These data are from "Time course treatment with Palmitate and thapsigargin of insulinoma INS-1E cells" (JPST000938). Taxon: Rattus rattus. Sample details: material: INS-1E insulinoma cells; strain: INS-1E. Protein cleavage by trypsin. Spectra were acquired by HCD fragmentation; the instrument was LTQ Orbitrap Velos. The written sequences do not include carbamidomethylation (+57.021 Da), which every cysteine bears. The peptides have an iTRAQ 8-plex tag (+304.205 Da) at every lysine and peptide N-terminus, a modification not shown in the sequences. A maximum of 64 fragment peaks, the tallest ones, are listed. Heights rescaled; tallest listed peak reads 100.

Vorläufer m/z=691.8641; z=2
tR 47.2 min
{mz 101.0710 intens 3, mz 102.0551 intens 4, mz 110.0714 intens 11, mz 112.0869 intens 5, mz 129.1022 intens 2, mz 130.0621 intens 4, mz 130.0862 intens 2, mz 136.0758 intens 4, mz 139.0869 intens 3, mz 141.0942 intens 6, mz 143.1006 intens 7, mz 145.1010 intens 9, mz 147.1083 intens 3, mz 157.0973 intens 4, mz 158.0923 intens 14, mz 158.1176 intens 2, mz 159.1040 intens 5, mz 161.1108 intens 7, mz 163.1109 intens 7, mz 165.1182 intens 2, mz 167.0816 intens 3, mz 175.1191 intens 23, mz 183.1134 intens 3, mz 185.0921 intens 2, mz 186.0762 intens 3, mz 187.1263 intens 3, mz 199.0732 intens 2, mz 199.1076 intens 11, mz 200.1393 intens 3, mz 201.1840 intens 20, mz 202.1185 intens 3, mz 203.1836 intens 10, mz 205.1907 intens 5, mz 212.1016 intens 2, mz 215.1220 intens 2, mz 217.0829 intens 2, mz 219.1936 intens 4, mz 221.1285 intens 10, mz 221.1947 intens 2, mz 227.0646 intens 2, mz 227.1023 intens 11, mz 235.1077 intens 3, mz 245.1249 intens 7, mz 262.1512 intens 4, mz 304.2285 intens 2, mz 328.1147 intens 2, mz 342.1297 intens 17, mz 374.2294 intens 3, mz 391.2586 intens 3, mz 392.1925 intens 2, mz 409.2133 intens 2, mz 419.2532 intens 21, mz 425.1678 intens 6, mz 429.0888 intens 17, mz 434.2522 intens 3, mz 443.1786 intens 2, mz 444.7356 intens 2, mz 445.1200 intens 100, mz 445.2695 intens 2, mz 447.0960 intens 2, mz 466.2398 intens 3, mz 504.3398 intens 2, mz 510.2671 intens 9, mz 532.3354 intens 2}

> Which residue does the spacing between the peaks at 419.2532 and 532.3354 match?
Gap of 113.0822 observed, consistent with residue mass 113.0841 for leucine or isoleucine (L/I).

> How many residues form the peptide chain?
It contains 9 residues.

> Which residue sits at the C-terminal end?
Residue: arginine (R).

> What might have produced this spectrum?
- NLPEDTFSR, confident

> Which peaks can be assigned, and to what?
102.0551: imm. E, 112.0869: imm. R-NH3, 158.0923: y1-NH3+, 175.1191: y1+, 245.1249: y2-NH3+, 262.1512: y2+, 342.1297: internal PED, 391.2586: a1+, 392.1925: y3-NH3+, 409.2133: y3+, 419.2532: b1+, 443.1786: internal PEDT, 504.3398: a2+, 510.2671: y4+, 532.3354: b2+

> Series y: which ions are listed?
y1, y2, y3 and y4.